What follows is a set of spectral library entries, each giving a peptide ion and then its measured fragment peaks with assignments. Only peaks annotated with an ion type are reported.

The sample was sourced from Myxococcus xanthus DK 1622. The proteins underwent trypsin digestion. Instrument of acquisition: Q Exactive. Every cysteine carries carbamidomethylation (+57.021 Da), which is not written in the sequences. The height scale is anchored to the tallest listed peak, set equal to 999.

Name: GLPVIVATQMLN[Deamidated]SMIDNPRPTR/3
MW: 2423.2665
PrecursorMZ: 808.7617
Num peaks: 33
169.134 874 PV-CO internal
171.113 125 b2
175.119 213 y1
185.165 232 VI-CO internal
197.128 999 PV internal
213.160 212 VI internal
268.165 276 b3
284.195 46 IVA internal
310.212 566 LPV internal
339.239 104 a4
367.234 231 b4
370.711 59 y6++
373.221 55 y3
409.281 161 PVIV internal
452.323 110 a5
480.317 216 b5
579.385 37 b6
593.804 331 y10++
707.856 115 y12++
740.419 382 y6
773.383 65 y13++
828.895 61 y14-NH3++
837.403 190 y14++
887.931 589 y15++
914.948 47 y16-NH3++
923.452 782 y16++
964.477 53 y17-NH3++
972.984 736 y17++
1020.529 43 y18-H2O++
1029.531 712 y18++
1079.070 61 y19++
1127.596 221 y20++
1186.603 133 y10
Assignment confidence: 98%

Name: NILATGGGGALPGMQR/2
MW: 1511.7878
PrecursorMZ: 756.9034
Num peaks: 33
157.134 57 LA-CO internal
158.092 31 y1-NH3
173.092 40 AT internal
175.119 184 y1
185.128 92 LA internal
200.139 999 a2
227.175 38 IL internal
228.134 900 b2
286.177 44 LAT internal
299.171 62 GGAL internal
303.177 57 y2
313.224 65 a3
323.207 41 b3-H2O
341.218 489 b3
412.258 116 b4
491.239 40 y4
513.303 46 b5
571.268 117 y5-NH3
577.789 37 y13-H2O++
588.293 800 y5
634.328 32 y14-H2O++
701.379 144 y6
772.411 55 y7
812.421 37 b10
829.434 134 y8
886.455 190 y9
943.477 271 y10
1000.499 606 y11
1101.548 639 y12
1154.573 72 y13-H2O
1172.584 582 y13
1267.654 30 y14-H2O
1285.668 213 y14
Assignment confidence: 99%

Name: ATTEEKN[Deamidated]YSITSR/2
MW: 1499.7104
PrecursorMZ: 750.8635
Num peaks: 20
145.096 93 a2
173.092 109 b2
175.118 326 y1
231.097 197 TE internal
240.132 86 EK-H2O internal
256.127 215 b3-H2O
258.145 91 EK internal
360.139 99 TEE internal
363.198 80 y3
385.169 199 b4-H2O
532.219 77 b5
563.309 224 y5
664.811 212 y11++
715.330 81 y12++
726.374 625 y6
741.853 203 precursor-H2O++
841.406 999 y7
969.493 340 y8
1098.523 255 y9
1227.564 118 y10
Assignment confidence: 99%